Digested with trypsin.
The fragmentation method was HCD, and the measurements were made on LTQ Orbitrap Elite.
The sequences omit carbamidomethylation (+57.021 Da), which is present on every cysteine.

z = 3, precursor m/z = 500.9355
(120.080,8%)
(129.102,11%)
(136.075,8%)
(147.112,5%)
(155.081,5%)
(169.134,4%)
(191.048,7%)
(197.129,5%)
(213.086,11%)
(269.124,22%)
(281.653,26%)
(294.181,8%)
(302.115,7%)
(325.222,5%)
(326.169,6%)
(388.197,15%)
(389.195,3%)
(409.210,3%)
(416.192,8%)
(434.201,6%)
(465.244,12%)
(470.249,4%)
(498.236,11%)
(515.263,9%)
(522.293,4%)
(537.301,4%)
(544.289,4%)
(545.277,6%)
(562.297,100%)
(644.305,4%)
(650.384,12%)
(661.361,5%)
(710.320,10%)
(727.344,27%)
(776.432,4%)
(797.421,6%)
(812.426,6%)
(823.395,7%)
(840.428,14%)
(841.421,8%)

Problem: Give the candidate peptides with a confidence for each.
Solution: [Carbamyl]-M[Oxidation]KPVPDLVPGNFK
P(correct): 0.90
Not ruled out: none

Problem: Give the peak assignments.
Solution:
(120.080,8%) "immonium F"
(129.102,11%) "y1-H2O"
(136.075,8%) "?"
(147.112,5%) "y1"
(155.081,5%) "int. PG"
(169.134,4%) "int. PV-CO"
(191.048,7%) "b1"
(197.129,5%) "int. PV"
(213.086,11%) "int. PD"
(269.124,22%) "int. PGN"
(281.653,26%) "y5²⁺"
(294.181,8%) "y2"
(302.115,7%) "b2-NH3"
(325.222,5%) "int. KPV"
(326.169,6%) "int. PDL"
(388.197,15%) "a3"
(389.195,3%) "?"
(409.210,3%) "int. PVPD"
(416.192,8%) "b3"
(434.201,6%) "?"
(465.244,12%) "y4"
(470.249,4%) "b8²⁺"
(498.236,11%) "b4-NH3"
(515.263,9%) "b4"
(522.293,4%) "int. PVPDL"
(537.301,4%) "?"
(544.289,4%) "?"
(545.277,6%) "y5-NH3"
(562.297,100%) "y5"
(644.305,4%) "?"
(650.384,12%) "?"
(661.361,5%) "y6"
(710.320,10%) "b6-NH3"
(727.344,27%) "b6"
(776.432,4%) "b7-CH4SO"
(797.421,6%) "?"
(812.426,6%) "a7"
(823.395,7%) "b7-NH3"
(840.428,14%) "b7"
(841.421,8%) "?"

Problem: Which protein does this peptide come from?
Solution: Fibrinogen alpha chain (FGA, P02671), residues 226 to 238.